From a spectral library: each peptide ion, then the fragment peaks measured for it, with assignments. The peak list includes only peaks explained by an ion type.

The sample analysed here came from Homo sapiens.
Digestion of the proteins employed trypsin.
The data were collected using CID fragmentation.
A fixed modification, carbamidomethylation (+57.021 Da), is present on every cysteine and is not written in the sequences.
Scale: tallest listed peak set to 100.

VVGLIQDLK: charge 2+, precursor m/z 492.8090
72.081;34[immonium V] 101.108;8[immonium K] 171.148;65[a(2)+] 199.141;14[b(2)+] 256.164;10[b(3)+] 260.196;6[y(2)+]
412.257;10[int GLIQ] 503.280;5[y(4)+] 616.367;12[y(5)+] 729.447;3[y(6)+] 786.468;100[y(7)+]
Reliability: almost certain, 99%